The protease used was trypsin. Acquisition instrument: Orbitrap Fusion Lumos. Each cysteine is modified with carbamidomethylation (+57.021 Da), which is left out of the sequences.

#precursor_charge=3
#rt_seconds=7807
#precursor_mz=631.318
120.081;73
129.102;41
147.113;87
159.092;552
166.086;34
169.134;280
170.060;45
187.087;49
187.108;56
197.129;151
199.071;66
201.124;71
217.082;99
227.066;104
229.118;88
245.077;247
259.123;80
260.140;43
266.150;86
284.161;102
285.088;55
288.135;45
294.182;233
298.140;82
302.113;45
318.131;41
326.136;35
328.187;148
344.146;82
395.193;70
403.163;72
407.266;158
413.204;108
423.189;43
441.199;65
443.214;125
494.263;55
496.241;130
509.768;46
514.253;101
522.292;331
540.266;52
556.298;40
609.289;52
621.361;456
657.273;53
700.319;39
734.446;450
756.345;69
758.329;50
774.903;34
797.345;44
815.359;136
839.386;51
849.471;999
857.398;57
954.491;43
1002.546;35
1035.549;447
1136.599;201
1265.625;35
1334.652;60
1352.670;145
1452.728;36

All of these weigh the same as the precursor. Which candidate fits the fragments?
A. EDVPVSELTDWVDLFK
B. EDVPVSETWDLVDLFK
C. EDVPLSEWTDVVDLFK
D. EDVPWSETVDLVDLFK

B
Matches among the b and y ions: 14 for A, 17 for B, 9 for C and 11 for D.

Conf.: very high
Peak assignments: y1 +K 147.113, y2 +F 294.182, y3 +L 407.266, y4 +D 522.292, y5 +V 621.361, y6 +L 734.446, y7 +D 849.471, y8 +W 1035.549, y9 +T 1136.599, y11 +SE 1352.670, y13++ +PV 774.903, b2 +ED 245.077, b3 +V 344.146, b4 +P 441.199, b5 +V 540.266, b7 +SE 756.345, b8 +T 857.398, y1-H2O 129.102, y8-NH3++ 509.768, y11-H2O 1334.652, b2-H2O 227.066, b3-H2O 326.136, b4-H2O 423.189, b6-H2O 609.289, b8-H2O 839.386, a2 217.082, a4 413.204, int. VP-CO 169.134, int. VS 187.108, int. VP 197.129, int. DL-CO 201.124, int. DL 229.118, int. TW-CO 260.140, int. PVS-H2O 266.150, int. PVS 284.161, int. TW 288.135, int. WD 302.113, int. SET 318.131, int. DLV 328.187, int. TWD 403.163, int. DLVD 443.214, int. PVSET 514.253, imm. F 120.081, imm. W 159.092